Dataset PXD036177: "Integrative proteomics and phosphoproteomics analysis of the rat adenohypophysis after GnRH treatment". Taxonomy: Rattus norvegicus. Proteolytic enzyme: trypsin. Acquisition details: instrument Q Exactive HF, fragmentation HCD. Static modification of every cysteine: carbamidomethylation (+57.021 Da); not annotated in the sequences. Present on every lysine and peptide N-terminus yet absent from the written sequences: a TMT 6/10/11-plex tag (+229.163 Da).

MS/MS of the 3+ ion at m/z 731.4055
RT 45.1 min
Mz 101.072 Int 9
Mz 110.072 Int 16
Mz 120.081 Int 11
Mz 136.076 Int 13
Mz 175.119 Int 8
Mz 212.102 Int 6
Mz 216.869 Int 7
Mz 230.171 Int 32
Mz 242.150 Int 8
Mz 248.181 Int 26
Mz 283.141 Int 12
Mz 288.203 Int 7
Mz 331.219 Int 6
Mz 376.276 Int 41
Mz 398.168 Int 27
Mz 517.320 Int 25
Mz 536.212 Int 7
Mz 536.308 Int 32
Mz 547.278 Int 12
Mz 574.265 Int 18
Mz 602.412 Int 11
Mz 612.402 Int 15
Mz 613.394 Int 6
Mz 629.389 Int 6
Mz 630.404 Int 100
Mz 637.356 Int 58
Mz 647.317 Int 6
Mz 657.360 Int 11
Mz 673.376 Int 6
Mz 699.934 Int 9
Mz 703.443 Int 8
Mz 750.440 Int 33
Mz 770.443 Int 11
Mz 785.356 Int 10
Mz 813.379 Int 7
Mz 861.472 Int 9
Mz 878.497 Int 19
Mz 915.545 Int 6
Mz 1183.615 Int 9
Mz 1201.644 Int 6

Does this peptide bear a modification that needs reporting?
No, nothing to report.

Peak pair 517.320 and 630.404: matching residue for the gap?
Gap: 113.084 | Match: leucine or isoleucine (L/I) | Residue mass: 113.084

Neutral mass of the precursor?
The neutral mass is 2191.195 Da, from (m/z − 1.00728) × 3.

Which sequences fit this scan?
SISIPGQDSSLQLTCK - 99%

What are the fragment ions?
* 101.072 = Q immonium
* 230.171 = tag ion
* 242.150 = internal LQ
* 283.141 = internal PGQ
* 376.276 = y1
* 398.168 = internal PGQD
* 517.320 = b3
* 536.308 = y2
* 602.412 = a4
* 630.404 = b4
* 637.356 = y3
* 750.440 = y4
* 861.472 = y5-NH3
* 878.497 = y5
* 1183.615 = b10-H2O

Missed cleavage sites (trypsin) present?
No site was missed.

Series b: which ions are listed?
b3 and b4.

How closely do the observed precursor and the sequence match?
We calculate m/z 731.4047, so the error is +1.0 ppm.